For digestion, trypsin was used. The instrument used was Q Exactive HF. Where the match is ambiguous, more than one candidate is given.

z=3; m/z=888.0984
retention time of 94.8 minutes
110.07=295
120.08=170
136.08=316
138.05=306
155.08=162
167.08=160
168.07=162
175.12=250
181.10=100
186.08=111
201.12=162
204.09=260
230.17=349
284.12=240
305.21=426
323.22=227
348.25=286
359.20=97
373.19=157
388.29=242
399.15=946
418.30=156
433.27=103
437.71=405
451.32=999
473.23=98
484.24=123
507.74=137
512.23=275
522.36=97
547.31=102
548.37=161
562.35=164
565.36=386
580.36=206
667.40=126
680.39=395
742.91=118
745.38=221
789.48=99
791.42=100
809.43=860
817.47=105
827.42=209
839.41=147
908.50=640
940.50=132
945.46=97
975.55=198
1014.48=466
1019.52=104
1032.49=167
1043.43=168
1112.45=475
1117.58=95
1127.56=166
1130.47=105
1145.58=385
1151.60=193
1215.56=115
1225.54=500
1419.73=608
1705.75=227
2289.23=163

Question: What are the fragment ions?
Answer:
451.32  y1 +K(+304.21)
565.36  y2 +N
680.39  y3 +D
809.43  y4 +E
908.50  y5 +V
1419.73  y10
433.27  b1 +(+304.21)-Q
547.31  b2 +N
1043.43  b6
1130.47  b7 +S
791.42  y4-H2O
745.38  b4-H3PO4
945.46  b6-H3PO4
1032.49  b7-H3PO4
1112.45  b7-H2O
1145.58  b8-H3PO4
1225.54  b8-H2O
284.12  int. PGE
399.15  int. PGED
512.23  int. PGEDI
305.21  cleaved tag

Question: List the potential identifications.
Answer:
#1 (+304.21)-QNS(+79.97)EEASLPGEDIVEDNK(+304.21) (prob. 0.99)

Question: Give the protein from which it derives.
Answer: Potassium voltage-gated channel subfamily KQT member 2 (Kcnq2, O88943), residues 487 to 504 (shared; other genes: 1).

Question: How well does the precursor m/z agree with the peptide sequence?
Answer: With a calculated m/z of 888.0962, the error comes to +2.5 ppm.

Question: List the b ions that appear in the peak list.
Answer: b1, b2, b6 and b7.

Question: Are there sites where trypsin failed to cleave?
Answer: No site was missed.